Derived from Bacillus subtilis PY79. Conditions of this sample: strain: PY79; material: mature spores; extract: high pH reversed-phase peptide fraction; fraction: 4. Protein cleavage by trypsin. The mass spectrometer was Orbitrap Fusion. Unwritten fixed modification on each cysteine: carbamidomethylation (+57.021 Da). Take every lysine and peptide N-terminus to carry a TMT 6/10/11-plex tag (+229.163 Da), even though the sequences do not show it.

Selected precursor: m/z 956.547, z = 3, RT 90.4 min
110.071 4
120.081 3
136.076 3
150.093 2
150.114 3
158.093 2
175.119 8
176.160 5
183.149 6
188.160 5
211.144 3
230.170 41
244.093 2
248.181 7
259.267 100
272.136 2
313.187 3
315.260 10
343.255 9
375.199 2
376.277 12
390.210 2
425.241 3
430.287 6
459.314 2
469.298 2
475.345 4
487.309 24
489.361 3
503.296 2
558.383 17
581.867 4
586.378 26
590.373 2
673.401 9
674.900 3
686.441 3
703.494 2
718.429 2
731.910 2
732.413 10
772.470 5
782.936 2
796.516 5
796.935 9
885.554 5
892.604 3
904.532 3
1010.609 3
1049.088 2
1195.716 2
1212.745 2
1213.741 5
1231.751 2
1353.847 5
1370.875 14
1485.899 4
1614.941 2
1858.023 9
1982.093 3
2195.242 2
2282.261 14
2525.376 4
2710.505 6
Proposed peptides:
- ISGVPIVN(deam)NEEDQKLVGIITNR (98%)
Modifications: deamidation on N8 | Chemical formula: C120[13C]8H217N31[15N]2O40 | Share of listed intensity explained: 50% | Backbone bonds with an ion: 15 of 21 | From protein: Inosine-5'-monophosphate dehydrogenase (guaB, P21879) | Protein positions: 120-141
Annotation: [(158.093, "y1-NH3"), (175.119, "y1"), (230.170, "cleaved tag"), (272.136, "y2-NH3"), (315.260, "a1"), (343.255, "b1"), (390.210, "y3"), (425.241, "int PIVN(deam)"), (430.287, "b2"), (459.314, "a3"), (469.298, "b3-H2O"), (487.309, "b3"), (503.296, "y4"), (558.383, "a4"), (586.378, "b4"), (673.401, "y6"), (772.470, "y7"), (796.516, "b6"), (885.554, "y8"), (1010.609, "b8"), (1353.847, "y10-NH3"), (1370.875, "y10"), (1485.899, "y11"), (1614.941, "y12"), (1858.023, "y14"), (2195.242, "b16"), (2282.261, "y18"), (2525.376, "y21")]